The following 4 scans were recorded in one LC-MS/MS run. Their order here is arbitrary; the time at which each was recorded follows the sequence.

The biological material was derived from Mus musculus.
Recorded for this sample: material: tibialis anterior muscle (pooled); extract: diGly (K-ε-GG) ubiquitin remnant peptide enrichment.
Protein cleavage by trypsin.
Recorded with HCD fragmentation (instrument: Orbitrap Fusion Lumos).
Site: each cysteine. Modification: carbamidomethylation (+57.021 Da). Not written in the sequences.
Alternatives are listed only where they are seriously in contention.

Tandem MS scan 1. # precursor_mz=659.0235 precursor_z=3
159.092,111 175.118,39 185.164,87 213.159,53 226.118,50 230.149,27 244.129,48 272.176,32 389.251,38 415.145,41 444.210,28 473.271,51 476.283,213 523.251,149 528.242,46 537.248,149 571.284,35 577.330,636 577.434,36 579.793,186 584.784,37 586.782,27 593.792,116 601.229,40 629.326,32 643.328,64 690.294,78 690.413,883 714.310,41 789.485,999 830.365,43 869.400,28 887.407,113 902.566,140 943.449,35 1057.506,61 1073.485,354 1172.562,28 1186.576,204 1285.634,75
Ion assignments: {"159.092": "Imm-W", "175.118": "y1", "185.164": "IV-CO internal", "213.159": "IV internal", "226.118": "b2-H2O", "230.149": "KT internal", "244.129": "b2", "389.251": "y3", "415.145": "PDSD internal", "444.210": "b8^2", "473.271": "b4", "476.283": "y4", "528.242": "b9-H2O^2", "537.248": "b9^2", "577.330": "y5", "584.784": "b10-H2O^2", "593.792": "b10^2", "601.229": "PDSDW internal", "643.328": "b11^2", "690.413": "y6", "714.310": "PDSDWI internal", "789.485": "y7", "869.400": "b8-H2O", "887.407": "b8", "902.566": "y8", "1073.485": "b9", "1186.576": "b10", "1285.634": "b11"}
Call: DKTKPDSDWIVITSTLR
Est. probability: 99%
Also possible: none found
Retention time: 58.4 min

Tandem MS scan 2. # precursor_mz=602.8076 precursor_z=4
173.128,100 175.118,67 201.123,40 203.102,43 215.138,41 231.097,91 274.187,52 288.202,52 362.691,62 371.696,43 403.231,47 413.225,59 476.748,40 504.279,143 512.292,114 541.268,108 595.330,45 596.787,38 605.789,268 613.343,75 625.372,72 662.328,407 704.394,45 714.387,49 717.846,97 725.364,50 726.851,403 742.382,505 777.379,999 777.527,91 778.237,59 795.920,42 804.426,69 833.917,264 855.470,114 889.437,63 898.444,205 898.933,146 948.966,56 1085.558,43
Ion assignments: {"173.128": "VT-CO internal", "175.118": "y1", "201.123": "VT internal", "203.102": "TE-CO internal", "215.138": "IT internal", "231.097": "TE internal", "362.691": "b6-H2O^2", "371.696": "b6^2", "413.225": "b3", "476.748": "y7^2", "512.292": "b4", "541.268": "y8^2", "595.330": "b5-H2O", "596.787": "y9-H2O^2", "605.789": "y9^2", "613.343": "b5", "662.328": "y10^2", "714.387": "a6", "717.846": "y11-H2O^2", "725.364": "b6-NH3", "726.851": "y11^2", "742.382": "b6", "777.379": "y12^2", "833.917": "y13^2", "855.470": "b7", "889.437": "y14-H2O^2", "898.444": "y14^2", "948.966": "y15^2", "1085.558": "b9"}
Call: QRQVTEITEIEEEYEISRR
Est. probability: 99%
Also possible: none found
Retention time: 48.7 min

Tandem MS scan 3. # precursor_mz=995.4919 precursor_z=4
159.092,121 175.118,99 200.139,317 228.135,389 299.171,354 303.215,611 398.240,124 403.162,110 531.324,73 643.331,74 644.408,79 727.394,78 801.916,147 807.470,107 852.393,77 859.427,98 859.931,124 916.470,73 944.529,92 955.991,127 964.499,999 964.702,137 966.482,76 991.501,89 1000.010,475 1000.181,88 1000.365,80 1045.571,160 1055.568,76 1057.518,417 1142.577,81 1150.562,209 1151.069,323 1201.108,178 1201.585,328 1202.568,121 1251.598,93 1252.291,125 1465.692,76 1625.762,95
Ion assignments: {"159.092": "Imm-W", "175.118": "y1", "200.139": "a2", "228.135": "b2", "299.171": "b3", "303.215": "y2", "398.240": "b4", "403.162": "TWD internal", "531.324": "y4", "643.331": "y17^3", "644.408": "y5", "727.394": "b7", "801.916": "y14^2", "807.470": "y6", "859.427": "y15^2", "859.931": "y15^2 M+1", "944.529": "y7", "955.991": "y17-NH3^2", "964.499": "y17^2", "991.501": "y18-NH3^2", "1000.010": "y18^2", "1045.571": "y8", "1055.568": "b10", "1057.518": "y19^2", "1150.562": "y20^2", "1151.069": "y20^2 M+1", "1201.108": "y21^2", "1465.692": "b13"}
Call: NLAVTDIKAESCYLTWDAPLDNGGSEITHYIIDKR
Est. probability: 99%
Also possible: none found
Retention time: 67.5 min

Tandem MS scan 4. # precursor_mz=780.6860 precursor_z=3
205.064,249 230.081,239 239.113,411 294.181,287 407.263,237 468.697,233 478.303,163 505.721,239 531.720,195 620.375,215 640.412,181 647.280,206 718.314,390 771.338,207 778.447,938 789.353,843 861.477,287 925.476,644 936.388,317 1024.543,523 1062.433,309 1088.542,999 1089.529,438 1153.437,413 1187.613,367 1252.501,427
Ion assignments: {"205.064": "M[Oxidation]G internal", "239.113": "b2", "294.181": "y2", "407.263": "y3", "468.697": "b9^2", "478.303": "y4", "620.375": "y6", "647.280": "b6", "718.314": "b7", "771.338": "b8-H2O", "778.447": "y8", "789.353": "b8", "861.477": "y9-CH4SO", "925.476": "y9", "936.388": "b9", "1024.543": "y10-CH4SO", "1088.542": "y10", "1153.437": "b11", "1187.613": "y11", "1252.501": "b12"}
Call: THSYGTAAM[Oxidation]GCVYM[Oxidation]GTAAALFK
Est. probability: 99%
Also possible: none found
Retention time: 50.3 min